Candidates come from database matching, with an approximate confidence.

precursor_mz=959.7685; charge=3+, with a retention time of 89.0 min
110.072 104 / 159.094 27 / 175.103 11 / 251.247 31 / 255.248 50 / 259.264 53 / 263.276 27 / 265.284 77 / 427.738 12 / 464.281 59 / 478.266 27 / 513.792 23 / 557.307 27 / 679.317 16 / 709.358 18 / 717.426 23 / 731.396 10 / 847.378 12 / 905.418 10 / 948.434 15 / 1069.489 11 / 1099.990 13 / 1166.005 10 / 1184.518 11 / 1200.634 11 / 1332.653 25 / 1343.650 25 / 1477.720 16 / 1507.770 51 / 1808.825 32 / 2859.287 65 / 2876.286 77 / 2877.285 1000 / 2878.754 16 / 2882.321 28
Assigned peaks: 679.317 y6 | 1166.005 y21²⁺ | 717.426 b5 | 427.738 b6²⁺ | 478.266 b7²⁺ | 513.792 b8²⁺ | 557.307 b9²⁺ | 1200.634 b10 | 1808.825 b14 | 948.434 b15²⁺ | 1099.990 b18²⁺ | 1343.650 b11-NH3 | 2877.285 precursor | 110.072 imm H | 159.094 imm W
Top hit: [TMTpro]-NGAGLHTASSC[Carbamidomethyl]FWDSSTDGSC[Carbamidomethyl]TVR
Assignment confidence: strong
Modified residues: a TMTpro tag on the N-terminus, carbamidomethylation on C11 and carbamidomethylation on C21 | Calculated mass: 2876.2778 Da | Precursor error: +2.0 ppm | Intensity explained: 67% | Backbone bonds with an ion: 10 of 23 | Measured neutral mass: 2876.284 Da

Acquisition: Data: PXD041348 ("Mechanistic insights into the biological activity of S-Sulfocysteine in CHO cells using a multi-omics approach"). The sample under study is from Cricetulus griseus. Conditions of this sample: run type: fraction series; strain: CHO-K1 GS; material: cells; extract: tryptic peptides, high pH reversed-phase fraction; fraction: fraction 3. enzyme=trypsin. Instrument: timsTOF Pro.